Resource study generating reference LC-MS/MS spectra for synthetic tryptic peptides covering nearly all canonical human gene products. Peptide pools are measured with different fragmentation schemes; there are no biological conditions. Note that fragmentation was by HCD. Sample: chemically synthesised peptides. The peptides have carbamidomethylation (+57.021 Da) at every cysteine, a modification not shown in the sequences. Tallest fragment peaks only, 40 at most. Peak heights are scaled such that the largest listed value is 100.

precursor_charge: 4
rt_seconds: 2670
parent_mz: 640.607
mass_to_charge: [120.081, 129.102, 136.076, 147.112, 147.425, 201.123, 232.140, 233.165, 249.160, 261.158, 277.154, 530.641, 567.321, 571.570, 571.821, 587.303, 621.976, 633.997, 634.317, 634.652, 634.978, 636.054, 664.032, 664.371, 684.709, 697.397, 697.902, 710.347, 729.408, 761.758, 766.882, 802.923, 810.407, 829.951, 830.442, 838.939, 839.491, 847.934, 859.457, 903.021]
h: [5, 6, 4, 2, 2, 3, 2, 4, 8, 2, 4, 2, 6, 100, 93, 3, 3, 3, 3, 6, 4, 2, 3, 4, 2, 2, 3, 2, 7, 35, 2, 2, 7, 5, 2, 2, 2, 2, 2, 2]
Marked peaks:
232.140,y2
664.032,y17+++
729.408,y19+++
761.758,y20+++
571.570,y20++++
277.154,b2
249.160,a2
120.081,imm F
136.076,imm Y
571.821,y20++++ 13C
664.371,y17+++ 13C
Candidate: LYPPVPQVYRQLSKPVTFVDGR
Estimated probability: 0.60
Next best: something else 0.40